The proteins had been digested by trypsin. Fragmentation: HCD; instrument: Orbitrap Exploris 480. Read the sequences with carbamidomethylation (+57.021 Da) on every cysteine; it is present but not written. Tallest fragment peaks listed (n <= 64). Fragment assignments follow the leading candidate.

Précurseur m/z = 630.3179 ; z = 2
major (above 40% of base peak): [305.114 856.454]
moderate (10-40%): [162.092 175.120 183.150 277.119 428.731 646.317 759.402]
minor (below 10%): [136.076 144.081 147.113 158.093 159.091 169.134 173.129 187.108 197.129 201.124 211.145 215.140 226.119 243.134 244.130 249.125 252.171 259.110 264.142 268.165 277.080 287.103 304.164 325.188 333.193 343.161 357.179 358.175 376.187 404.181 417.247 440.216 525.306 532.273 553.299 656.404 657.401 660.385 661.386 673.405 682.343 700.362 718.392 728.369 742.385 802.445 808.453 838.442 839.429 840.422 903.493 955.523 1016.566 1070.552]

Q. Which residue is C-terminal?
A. Arginine [R].

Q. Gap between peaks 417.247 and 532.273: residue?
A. The gap is 115.026, which matches aspartate (D), residue mass 115.027.

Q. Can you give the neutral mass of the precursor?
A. Evaluating 2 × (m/z − 1.00728) gives 1258.621 Da.

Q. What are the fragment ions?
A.
- y1-NH3, 158.093
- a1, 162.092
- int(VP-CO), 169.134
- y1, 175.120
- int(PI-CO), 183.150
- int(VP), 197.129
- int(PI), 211.145
- int(IE-CO), 215.140
- int(IE), 243.134
- a2, 277.119
- b2-H2O, 287.103
- y2, 304.164
- b2, 305.114
- int(PIN), 325.188
- int(IND), 343.161
- a3, 376.187
- b3, 404.181
- y3, 417.247
- y7 2+, 428.731
- int(PIND), 440.216
- y4, 532.273
- int(PINDI), 553.299
- y5, 646.317
- int(PINDIE), 682.343
- b6, 728.369
- y6, 759.402
- y7-H2O, 838.442
- y7-NH3, 839.429
- y7, 856.454
- y8, 955.523
- y9, 1070.552

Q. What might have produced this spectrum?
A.
1. [Acetyl]-FDVPINDIER (prob. 85%)

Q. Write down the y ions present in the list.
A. y1, y2, y3, y4, y5, y6, y7, y8 and y9.